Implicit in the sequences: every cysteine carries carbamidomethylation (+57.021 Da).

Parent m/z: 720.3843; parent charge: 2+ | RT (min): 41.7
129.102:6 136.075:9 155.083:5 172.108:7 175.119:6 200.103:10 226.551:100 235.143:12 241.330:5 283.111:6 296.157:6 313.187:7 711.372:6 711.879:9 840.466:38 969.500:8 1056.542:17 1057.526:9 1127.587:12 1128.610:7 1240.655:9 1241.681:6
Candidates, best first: {"QALASEPNNLNLR": "confident, 99%"}
Formula: C60H102N20O21; Calculated monoisotopic mass: 1438.7528 Da; Precursor mass error: +0.8 ppm; Share of listed intensity explained: 45%; Backbone bonds with an ion: 6 of 12; Protein match: RNA polymerase II-associated protein (FOMPIDRAFT_1057960, S8EHX0)
Identified fragments: 840.466: y7, 1056.542: y9, 1127.587: y10, 200.103: b2, 1240.655: y11, 711.879: p-NH3++, 969.500: y8, 172.108: a2, 313.187: b3, 296.157: b3-NH3, 175.119: y1, 711.372: p-H2O++

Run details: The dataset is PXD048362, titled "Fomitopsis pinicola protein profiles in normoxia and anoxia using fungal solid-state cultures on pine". In terms of species, the sample is from Fomitopsis pinicola. The enzyme used for digestion was trypsin. Instrument of acquisition: Orbitrap Exploris 480.